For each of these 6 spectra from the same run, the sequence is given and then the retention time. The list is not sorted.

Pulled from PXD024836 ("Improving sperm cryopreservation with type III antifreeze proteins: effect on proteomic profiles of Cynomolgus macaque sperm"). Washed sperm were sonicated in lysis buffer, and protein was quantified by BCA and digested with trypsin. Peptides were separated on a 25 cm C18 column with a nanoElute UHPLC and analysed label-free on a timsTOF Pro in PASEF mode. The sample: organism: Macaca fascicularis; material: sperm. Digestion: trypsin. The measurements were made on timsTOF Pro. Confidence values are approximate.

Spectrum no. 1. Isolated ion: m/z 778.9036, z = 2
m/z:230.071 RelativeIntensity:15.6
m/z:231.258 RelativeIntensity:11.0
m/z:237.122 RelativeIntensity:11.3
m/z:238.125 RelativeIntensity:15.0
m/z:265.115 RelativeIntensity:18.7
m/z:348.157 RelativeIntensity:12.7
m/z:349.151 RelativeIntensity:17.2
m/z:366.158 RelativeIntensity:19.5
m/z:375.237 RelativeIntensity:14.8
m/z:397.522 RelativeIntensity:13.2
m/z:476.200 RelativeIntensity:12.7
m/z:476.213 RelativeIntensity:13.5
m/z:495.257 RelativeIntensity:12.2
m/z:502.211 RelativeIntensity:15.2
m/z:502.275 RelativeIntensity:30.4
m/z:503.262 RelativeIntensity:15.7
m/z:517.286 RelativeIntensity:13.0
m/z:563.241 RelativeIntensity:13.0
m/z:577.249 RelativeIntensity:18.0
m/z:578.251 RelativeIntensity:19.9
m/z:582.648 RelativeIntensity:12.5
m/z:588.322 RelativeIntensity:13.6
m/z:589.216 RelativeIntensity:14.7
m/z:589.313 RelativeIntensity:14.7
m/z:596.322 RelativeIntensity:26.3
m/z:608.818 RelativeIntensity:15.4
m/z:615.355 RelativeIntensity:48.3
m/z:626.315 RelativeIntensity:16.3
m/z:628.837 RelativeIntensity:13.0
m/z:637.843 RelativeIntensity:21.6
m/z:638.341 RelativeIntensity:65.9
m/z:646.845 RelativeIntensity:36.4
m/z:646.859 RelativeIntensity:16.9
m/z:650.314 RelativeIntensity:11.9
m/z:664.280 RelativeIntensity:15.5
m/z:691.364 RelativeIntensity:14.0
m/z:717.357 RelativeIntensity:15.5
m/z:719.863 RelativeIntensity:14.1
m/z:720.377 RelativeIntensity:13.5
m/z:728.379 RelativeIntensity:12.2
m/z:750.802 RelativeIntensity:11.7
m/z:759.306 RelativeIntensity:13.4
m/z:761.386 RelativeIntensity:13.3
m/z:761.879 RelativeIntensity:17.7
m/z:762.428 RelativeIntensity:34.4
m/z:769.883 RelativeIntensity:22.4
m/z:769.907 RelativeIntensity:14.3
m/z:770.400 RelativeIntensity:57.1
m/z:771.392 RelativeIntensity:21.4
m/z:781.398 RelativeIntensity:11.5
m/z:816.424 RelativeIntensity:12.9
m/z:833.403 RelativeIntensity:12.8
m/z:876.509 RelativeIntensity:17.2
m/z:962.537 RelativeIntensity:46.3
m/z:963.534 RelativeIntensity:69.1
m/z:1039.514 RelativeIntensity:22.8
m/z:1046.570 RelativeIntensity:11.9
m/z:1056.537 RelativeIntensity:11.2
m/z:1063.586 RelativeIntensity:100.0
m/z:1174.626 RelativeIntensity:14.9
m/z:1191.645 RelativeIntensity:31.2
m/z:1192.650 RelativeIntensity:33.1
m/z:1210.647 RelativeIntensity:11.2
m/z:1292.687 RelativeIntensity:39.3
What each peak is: 502.275 y(4); 615.355 y(5) +L; 762.428 y(6) +F; 962.537 y(8) +SI; 1063.586 y(9) +T; 1191.645 y(10) +Q; 596.322 y(10)^2; 1292.687 y(11) +T; 646.845 y(11)^2; 728.379 y(12)^2 +Y; 265.115 b(2) +TY; 366.158 b(3) +T; 1046.570 y(9)-NH3; 1174.626 y(10)-NH3; 637.843 y(11)-H2O^2; 638.341 y(11)-NH3^2; 719.863 y(12)-NH3^2; 348.157 b(3)-H2O; 476.213 b(4)-H2O; 577.249 b(5)-H2O; 664.280 b(6)-H2O; 237.122 a(2); 769.907 parent-H2O^2; 770.400 parent-NH3^2; 1192.650 y(10) iso1
Rank 1: TYTQTSIFLFHAK
How sure: very high
RT (min): 40.2

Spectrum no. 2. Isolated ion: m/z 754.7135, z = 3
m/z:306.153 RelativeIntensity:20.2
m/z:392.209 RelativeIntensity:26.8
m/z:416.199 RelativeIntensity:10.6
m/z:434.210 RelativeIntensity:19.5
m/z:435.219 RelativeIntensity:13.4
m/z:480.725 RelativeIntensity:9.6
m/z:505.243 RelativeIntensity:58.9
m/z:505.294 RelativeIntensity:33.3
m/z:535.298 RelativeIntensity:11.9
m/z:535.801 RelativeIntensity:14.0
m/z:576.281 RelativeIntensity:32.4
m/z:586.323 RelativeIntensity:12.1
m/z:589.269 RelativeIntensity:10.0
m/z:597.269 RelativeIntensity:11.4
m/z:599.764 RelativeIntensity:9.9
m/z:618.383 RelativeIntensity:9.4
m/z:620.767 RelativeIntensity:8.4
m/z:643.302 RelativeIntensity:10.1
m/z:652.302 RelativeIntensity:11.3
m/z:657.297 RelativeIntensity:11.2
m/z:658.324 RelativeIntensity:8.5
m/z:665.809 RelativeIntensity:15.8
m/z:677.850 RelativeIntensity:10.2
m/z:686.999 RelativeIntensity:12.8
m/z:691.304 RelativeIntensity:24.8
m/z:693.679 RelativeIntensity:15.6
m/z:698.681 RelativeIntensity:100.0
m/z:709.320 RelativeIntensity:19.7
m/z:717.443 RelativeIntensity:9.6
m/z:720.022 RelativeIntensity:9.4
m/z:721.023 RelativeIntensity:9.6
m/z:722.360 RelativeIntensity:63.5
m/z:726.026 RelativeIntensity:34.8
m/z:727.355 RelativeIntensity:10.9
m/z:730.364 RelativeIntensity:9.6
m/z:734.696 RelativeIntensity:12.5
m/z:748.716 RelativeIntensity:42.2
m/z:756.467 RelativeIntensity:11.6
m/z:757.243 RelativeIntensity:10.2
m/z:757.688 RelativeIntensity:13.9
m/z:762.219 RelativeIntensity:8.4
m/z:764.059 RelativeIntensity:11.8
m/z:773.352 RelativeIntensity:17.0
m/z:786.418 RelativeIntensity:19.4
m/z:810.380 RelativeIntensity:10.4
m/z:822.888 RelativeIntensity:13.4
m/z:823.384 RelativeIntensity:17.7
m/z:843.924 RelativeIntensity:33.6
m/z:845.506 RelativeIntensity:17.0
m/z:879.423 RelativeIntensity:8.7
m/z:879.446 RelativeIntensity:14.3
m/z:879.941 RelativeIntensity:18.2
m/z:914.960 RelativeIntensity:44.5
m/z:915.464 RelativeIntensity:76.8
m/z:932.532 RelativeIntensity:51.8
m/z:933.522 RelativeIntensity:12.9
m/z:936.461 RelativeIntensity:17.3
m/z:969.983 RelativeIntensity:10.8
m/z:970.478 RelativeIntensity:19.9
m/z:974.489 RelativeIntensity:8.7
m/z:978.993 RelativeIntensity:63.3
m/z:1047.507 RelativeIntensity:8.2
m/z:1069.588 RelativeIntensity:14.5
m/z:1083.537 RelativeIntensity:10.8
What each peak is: 392.209 y(4); 505.294 y(5) +L; 618.383 y(6) +L; 717.443 y(7) +V; 845.506 y(8) +Q; 932.532 y(9) +S; 1069.588 y(10) +H; 535.298 y(10)^2; 786.418 y(15)^2; 843.924 y(16)^2 +D; 879.446 y(17)^2 +A; 914.960 y(18)^2 +A; 978.993 y(19)^2 +Q; 1047.507 y(20)^2 +H; 698.681 y(20)^3; 722.360 y(21)^3 +A; 306.153 b(3) +PAH; 434.210 b(4) +Q; 505.243 b(5) +A; 576.281 b(6) +A; 691.304 b(7) +D; 597.269 b(12)^2; 665.809 b(13)^2 +H; 709.320 b(14)^2 +S; 773.352 b(15)^2 +Q; 822.888 b(16)^2 +V; 879.423 b(17)^2 +L; 677.850 y(13)-NH3^2; 969.983 y(19)-H2O^2; 970.478 y(19)-NH3^2; 416.199 b(4)-H2O; 480.725 b(10)-H2O^2; 657.297 b(13)-NH3^2; 748.716 parent-H2O^3; 535.801 y(10)^2 iso1; 823.384 b(16)^2 iso1; 879.941 y(17)^2 iso1; 915.464 y(18)^2 iso1
Rank 1: PAHQAADLSSNTHSQVLLTGSK
How sure: very high
RT (min): 27.5

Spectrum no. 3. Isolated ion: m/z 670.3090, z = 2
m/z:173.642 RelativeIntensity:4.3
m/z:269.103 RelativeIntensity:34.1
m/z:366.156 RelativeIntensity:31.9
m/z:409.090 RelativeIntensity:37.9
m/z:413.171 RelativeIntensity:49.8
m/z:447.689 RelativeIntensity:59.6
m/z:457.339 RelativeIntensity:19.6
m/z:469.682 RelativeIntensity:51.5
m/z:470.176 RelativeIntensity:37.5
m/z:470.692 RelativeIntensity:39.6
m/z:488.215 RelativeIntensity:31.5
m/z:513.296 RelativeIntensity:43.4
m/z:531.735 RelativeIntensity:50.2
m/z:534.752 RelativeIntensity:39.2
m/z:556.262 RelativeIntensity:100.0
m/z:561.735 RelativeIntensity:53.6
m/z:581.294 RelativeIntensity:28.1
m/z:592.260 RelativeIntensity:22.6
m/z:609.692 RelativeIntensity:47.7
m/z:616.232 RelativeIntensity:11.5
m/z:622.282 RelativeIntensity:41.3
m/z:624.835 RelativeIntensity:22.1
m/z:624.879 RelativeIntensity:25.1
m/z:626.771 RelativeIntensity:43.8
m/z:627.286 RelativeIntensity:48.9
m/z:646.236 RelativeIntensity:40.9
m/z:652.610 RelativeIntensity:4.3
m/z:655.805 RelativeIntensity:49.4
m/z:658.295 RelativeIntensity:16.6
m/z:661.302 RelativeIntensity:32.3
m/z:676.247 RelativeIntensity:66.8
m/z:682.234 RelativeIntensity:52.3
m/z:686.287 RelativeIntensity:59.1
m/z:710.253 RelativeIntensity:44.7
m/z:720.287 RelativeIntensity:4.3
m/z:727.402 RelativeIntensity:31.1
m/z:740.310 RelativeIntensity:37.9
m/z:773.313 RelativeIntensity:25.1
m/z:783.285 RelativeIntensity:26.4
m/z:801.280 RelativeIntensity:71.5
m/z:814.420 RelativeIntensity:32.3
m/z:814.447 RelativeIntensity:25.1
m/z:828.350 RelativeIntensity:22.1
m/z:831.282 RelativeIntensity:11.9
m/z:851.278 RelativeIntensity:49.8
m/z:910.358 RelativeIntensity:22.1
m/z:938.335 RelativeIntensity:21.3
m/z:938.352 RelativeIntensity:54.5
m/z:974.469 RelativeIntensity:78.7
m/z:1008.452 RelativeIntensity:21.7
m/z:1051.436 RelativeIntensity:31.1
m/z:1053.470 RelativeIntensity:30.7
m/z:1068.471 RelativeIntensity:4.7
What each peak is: 727.402 y(7); 814.447 y(8) +S; 974.469 y(9) +C[Carbamidomethyl]; 556.262 y(10)^2 +H; 366.156 b(3) +PMH; 801.280 b(7); 938.352 b(8) +H; 469.682 b(8)^2; 1051.436 b(9) +I; 561.735 b(10)^2 +A; 682.234 b(6)-H2O; 783.285 b(7)-H2O; 910.358 a(8); 661.302 parent-H2O^2; 413.171 internal SSTH
Rank 1: PMHC[Carbamidomethyl]SSTHIAAK
How sure: very high
RT (min): 5.3

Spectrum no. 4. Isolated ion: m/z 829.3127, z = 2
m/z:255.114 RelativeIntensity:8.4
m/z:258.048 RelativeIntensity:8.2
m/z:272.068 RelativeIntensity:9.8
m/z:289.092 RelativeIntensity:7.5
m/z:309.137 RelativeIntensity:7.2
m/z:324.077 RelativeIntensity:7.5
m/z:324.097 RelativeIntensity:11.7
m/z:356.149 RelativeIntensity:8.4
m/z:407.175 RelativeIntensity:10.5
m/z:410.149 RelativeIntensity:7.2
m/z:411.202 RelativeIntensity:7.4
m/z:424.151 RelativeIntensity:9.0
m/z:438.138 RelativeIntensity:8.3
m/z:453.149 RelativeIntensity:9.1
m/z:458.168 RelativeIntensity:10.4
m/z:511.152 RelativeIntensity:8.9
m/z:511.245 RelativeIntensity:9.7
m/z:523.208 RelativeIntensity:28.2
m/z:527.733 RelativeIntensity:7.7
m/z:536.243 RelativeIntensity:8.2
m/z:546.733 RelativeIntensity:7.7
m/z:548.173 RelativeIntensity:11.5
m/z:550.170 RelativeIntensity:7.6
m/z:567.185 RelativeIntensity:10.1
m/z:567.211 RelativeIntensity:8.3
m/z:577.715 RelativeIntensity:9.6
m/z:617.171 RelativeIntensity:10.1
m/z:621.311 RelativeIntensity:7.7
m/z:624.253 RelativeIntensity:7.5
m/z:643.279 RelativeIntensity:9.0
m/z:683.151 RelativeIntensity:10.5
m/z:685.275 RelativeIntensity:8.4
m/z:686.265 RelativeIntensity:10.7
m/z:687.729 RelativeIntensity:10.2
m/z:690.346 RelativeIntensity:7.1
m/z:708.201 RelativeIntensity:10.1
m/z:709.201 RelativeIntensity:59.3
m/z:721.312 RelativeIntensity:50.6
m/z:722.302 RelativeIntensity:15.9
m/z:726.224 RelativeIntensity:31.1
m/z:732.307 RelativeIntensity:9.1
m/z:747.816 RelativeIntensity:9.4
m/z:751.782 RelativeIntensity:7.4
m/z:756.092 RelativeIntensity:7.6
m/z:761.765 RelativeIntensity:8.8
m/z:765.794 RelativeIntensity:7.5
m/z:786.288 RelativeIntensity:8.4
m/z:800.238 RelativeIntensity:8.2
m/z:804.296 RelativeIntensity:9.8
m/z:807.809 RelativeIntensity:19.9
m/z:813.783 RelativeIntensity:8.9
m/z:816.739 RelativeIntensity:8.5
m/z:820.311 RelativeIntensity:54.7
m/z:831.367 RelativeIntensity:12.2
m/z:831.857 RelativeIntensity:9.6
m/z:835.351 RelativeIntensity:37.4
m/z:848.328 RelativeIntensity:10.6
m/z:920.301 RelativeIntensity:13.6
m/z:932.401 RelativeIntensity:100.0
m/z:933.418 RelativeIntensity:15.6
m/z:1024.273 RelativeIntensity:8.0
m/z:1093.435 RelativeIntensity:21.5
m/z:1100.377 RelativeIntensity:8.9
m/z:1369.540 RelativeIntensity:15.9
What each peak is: 523.208 y(4); 624.253 y(5) +T; 721.312 y(6) +P; 835.351 y(7) +N; 932.401 y(8) +P; 546.733 y(9)^2 +C[Carbamidomethyl]; 1369.540 y(11) +YN; 685.275 y(11)^2; 289.092 b(2) +QC[Carbamidomethyl]; 726.224 b(5) +YNC[Carbamidomethyl]; 272.068 b(2)-NH3; 708.201 b(5)-H2O; 709.201 b(5)-NH3; 920.301 b(7)-NH3; 820.311 parent-H2O^2; 324.097 internal C[Carbamidomethyl]Y; 438.138 internal C[Carbamidomethyl]YN; 511.245 internal PNPTT
Rank 1: QC[Carbamidomethyl]YNC[Carbamidomethyl]PNPTTDC[Carbamidomethyl]K
How sure: very high
RT (min): 27.8

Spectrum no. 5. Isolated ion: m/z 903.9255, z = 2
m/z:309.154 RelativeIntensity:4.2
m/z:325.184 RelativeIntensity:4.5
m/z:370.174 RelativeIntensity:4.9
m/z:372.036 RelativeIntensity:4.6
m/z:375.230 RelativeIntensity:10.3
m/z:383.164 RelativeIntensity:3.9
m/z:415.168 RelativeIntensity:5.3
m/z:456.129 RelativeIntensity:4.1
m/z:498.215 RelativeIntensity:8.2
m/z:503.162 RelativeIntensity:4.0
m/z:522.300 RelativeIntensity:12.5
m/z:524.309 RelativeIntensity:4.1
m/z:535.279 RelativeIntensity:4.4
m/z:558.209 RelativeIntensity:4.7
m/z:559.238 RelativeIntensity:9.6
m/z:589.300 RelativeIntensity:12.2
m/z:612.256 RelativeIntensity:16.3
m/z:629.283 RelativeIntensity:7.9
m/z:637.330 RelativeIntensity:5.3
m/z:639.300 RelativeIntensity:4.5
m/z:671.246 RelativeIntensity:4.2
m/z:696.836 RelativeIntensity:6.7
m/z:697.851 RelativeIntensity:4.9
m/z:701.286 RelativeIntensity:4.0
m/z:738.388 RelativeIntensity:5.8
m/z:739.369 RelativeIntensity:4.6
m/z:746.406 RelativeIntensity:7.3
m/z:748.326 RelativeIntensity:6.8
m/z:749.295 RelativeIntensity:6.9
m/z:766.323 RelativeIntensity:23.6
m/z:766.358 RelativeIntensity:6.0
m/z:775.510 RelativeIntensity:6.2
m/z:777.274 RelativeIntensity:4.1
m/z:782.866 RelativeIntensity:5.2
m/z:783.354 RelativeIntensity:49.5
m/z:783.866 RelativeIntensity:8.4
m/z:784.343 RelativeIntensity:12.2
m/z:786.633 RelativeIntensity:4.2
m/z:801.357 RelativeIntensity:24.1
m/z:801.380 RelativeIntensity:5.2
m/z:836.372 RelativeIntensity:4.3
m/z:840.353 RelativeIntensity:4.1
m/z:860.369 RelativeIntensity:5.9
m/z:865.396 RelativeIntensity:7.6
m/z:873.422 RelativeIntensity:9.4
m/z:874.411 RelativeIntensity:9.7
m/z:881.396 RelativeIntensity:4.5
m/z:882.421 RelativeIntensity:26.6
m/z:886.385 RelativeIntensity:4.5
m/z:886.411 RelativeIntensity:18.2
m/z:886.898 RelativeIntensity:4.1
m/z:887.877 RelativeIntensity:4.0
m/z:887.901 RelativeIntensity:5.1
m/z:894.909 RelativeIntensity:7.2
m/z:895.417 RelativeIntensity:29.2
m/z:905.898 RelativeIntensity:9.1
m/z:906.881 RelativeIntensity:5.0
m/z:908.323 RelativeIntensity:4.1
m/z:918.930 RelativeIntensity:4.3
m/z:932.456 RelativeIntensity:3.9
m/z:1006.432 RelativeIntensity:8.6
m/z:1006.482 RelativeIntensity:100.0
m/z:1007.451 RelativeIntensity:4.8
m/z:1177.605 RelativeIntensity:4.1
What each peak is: 375.230 y(3) +SIR; 522.300 y(4) +F; 637.330 y(5) +D; 738.388 y(6) +T; 1006.482 y(9) +PGN; 1177.605 y(10) +K[Carbamyl]; 589.300 y(10)^2; 696.836 y(12)^2 +TN; 782.866 y(14)^2 +GD; 801.380 b(7); 498.215 b(5)-H2O; 612.256 b(6)-H2O; 783.354 b(7)-H2O; 784.343 b(7)-NH3; 881.396 b(8)-NH3; 894.909 parent-H2O^2; 895.417 parent-NH3^2
Rank 1: EIGDTNK[Carbamyl]PGNTDFSIR
How sure: high
RT (min): 32.8

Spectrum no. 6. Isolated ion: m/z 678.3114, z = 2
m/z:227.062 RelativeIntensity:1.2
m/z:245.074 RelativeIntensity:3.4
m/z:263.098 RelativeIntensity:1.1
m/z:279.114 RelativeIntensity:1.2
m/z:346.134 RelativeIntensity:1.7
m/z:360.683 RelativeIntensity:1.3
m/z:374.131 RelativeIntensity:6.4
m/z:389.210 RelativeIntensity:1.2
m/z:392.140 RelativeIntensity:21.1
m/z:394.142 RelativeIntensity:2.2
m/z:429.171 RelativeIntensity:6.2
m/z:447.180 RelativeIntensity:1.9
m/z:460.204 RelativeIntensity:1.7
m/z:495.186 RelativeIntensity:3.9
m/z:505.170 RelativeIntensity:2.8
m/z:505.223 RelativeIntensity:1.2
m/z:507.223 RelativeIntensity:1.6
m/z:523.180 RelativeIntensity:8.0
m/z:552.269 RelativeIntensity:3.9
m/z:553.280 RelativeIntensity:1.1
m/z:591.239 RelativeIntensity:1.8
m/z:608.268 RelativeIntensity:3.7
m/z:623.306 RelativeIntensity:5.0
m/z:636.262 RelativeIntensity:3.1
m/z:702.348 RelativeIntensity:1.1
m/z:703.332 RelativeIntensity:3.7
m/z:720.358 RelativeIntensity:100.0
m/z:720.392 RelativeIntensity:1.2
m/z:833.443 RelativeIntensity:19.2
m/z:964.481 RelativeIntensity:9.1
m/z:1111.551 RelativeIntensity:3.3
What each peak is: 389.210 y(3) +VDR; 552.269 y(4) +Y; 623.306 y(5) +A; 720.358 y(6) +P; 360.683 y(6)^2; 833.443 y(7) +L; 964.481 y(8) +M; 1111.551 y(9) +F; 245.074 b(2) +ED; 392.140 b(3) +F; 523.180 b(4) +M; 636.262 b(5) +L; 702.348 y(6)-H2O; 703.332 y(6)-NH3; 227.062 b(2)-H2O; 374.131 b(3)-H2O; 505.170 b(4)-H2O; 495.186 a(4); 608.268 a(5); 263.098 internal DF; 279.114 internal FM; 507.223 internal DFML
Rank 1: EDFMLPAYVDR
How sure: very high
RT (min): 50.7